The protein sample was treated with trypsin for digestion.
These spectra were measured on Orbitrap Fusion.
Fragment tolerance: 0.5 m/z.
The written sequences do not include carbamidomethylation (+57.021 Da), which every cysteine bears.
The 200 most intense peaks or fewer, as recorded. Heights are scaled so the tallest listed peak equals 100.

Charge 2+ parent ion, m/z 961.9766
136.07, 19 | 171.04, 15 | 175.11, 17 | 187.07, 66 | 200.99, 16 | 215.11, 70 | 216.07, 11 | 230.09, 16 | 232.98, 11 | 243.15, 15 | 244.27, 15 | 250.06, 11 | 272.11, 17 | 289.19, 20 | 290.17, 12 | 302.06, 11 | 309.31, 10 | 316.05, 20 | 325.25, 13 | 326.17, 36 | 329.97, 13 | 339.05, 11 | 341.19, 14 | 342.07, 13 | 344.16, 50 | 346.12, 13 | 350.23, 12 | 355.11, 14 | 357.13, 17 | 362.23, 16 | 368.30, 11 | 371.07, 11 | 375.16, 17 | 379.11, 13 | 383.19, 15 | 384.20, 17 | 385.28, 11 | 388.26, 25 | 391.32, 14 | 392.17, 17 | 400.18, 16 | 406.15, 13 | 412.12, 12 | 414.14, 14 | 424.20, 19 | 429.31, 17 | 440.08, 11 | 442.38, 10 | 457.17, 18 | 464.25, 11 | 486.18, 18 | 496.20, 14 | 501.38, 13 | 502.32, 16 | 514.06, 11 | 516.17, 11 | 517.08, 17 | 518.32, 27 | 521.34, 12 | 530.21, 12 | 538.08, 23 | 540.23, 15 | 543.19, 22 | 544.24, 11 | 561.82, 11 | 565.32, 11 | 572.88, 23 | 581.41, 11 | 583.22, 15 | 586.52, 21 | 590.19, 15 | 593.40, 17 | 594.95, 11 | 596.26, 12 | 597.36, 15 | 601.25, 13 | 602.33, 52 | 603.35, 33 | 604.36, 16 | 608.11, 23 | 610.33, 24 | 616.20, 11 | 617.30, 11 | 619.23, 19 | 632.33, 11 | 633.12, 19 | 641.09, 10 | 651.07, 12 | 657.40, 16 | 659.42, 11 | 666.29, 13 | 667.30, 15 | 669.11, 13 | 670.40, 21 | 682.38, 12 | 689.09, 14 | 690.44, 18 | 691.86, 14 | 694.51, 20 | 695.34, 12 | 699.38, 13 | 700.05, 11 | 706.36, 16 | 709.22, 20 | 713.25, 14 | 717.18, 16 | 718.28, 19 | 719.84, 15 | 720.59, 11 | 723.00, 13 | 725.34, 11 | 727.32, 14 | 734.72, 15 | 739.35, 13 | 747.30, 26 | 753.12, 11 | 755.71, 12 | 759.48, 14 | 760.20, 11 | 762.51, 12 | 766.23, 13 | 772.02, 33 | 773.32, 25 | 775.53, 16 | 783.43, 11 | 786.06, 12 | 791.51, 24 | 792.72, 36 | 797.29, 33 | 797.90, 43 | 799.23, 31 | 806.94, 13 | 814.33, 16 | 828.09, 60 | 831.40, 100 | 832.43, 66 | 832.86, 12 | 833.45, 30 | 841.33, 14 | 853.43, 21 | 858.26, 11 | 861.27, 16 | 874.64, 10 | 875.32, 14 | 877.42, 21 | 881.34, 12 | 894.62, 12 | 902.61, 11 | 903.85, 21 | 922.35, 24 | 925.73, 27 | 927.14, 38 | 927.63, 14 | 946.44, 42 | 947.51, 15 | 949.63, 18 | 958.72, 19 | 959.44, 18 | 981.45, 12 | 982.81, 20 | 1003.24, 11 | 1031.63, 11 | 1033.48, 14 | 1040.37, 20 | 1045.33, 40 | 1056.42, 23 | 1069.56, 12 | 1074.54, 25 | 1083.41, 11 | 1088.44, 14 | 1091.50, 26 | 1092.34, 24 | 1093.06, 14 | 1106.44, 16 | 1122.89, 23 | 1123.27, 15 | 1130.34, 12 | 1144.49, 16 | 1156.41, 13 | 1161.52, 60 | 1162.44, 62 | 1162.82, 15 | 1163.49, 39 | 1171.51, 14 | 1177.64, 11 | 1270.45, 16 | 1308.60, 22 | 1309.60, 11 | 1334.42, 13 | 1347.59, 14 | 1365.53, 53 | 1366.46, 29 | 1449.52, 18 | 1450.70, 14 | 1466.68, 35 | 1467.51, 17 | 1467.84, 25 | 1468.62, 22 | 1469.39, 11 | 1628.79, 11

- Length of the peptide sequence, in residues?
  The peptide is 18 residues long.

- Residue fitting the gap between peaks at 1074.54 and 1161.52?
  The spacing of 86.98 matches serine (S), whose residue mass is 87.03.

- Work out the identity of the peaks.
  y1: 175.11
y2: 289.19
y3: 388.26
y4: 501.38
y5: 602.33
y8: 831.40
y9: 946.44
y10: 1074.54
y11: 1161.52
y12: 1308.60
y13: 1365.53
y14: 1466.68
b2: 215.11
b3: 344.16
b4: 457.17
y2-17: 272.11
y6-18: 699.38
y8-17: 814.33
b3-18: 326.17
b5-18: 540.23
b6-18: 597.36
b9-18: 959.44
a2: 187.07
y8 iso1: 832.43
y9 iso1: 947.51
y12 iso1: 1309.60
y13 iso1: 1366.46
y14 iso1: 1467.51

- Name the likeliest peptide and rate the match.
  1) TLELTGFSQDGGDTLVNR (prob. 99%)

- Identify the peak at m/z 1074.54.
  m/z 1074.54, ion y10, the last 10 residues (QDGGDTLVNR), charge 1+.

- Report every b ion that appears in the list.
  b2, b3 and b4.

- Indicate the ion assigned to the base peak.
  Identity of m/z 831.40: y8 - the last 8 residues (GGDTLVNR), charge 1+.